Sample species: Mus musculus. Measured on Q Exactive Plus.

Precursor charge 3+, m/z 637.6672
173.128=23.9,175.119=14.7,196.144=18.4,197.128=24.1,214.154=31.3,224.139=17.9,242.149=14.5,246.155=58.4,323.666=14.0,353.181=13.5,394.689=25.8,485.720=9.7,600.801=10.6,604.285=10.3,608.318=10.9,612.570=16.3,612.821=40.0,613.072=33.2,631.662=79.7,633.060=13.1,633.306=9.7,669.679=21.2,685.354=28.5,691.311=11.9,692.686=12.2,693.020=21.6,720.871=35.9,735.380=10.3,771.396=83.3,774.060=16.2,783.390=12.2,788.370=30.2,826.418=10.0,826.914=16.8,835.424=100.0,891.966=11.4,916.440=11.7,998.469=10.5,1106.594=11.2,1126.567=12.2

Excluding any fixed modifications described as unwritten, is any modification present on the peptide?
Yes, the peptide carries carbamidomethylation on C15.

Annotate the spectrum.
y1 +R (175.12), y5 (604.29), y7 +PS (788.37), y7^2 (394.69), y11 (1126.57), y13^2 +SR (685.35), y14^2 +A (720.87), y15^2 +T (771.40), y16^2 +Q (835.42), y17^2 +L (891.97), b2 +QL (242.15), y16-H2O^2 (826.42), y16-NH3^2 (826.91), b2-H2O (224.14), b3-NH3 (353.18), b11-NH3 (1106.59), a2 (214.15), precursor-H2O^3 (631.66)

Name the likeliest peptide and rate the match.
QLQTASRPLGAPSTC[Carbamidomethyl]APR
Conf.: almost certain, 99%
Other candidates: none found

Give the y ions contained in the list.
y1, y5, y7, y11, y13, y14, y15, y16 and y17.